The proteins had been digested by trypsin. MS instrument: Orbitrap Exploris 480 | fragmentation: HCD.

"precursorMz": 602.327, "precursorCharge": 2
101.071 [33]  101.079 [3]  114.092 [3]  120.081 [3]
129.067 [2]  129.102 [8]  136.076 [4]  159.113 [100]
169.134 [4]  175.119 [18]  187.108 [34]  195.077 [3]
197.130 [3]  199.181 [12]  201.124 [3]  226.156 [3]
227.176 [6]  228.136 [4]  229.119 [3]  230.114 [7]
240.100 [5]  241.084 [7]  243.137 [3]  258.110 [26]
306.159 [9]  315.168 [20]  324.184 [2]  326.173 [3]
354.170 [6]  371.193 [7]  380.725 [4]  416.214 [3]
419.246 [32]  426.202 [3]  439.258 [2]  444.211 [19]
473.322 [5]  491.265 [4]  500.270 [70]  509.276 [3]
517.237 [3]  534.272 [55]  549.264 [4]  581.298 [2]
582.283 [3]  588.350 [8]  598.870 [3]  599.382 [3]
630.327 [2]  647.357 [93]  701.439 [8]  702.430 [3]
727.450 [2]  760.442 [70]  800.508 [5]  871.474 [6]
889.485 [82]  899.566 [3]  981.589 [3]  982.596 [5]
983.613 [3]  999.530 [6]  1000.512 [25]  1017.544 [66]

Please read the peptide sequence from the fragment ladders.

The precursor ion at m/z 602.327 carries charge 2+, so its neutral mass is 1202.639 Da.

y ladder as read from the C-terminus, with water plus a proton (19.018) as the base:
y1 175.119: +156.101 = R
y2 306.159: +131.040 = M
y3 419.246: +113.087 = L/I
y4 534.272: +115.026 = D
y5 647.357: +113.085 = L/I
y6 760.442: +113.085 = L/I
y7 889.485: +129.043 = E
y8 1017.544: +128.059 = Q
From the last y ion up to MH+: 186.10 = a gap, perhaps S + V

b series, N-terminal residue first, counted from a proton (1.007):
b2 187.108: +186.101 = a gap, perhaps S + V
b3 315.168: +128.060 = Q
b4 444.211: +129.043 = E

So far the sequence reads <186.101>QELLDLMR, with masses in place of the unread parts. Mass does not tell L from I, so L stands for either.

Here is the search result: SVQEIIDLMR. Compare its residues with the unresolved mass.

186.101 = SV (calculated 186.100)
The whole peptide comes to 1202.633 Da, against 1202.639 measured.

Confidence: very high, 98%
Matched peaks: y1 (175.119), y2 (306.159), y3 (419.246), y4 (534.272), y5 (647.357), y5(2+) (324.184), y6 (760.442), y6(2+) (380.725), y7 (889.485), y8 (1017.544), y8(2+) (509.276), b2 (187.108), b3 (315.168), b4 (444.211), y5-17 (630.327), y7-18 (871.474), y8-18 (999.530), y8-17 (1000.512), y8-18(2+) (500.270), b4-18 (426.202), a2 (159.113), a4 (416.214), int. II-28 (199.181), int. ID-28 (201.124), int. II (227.176), int. VQ (228.136), int. ID (229.119), int. QE-28 (230.114), int. QE-18 (240.100), int. EI (243.137), int. QE (258.110), int. QEI (371.193), Q immonium (101.071)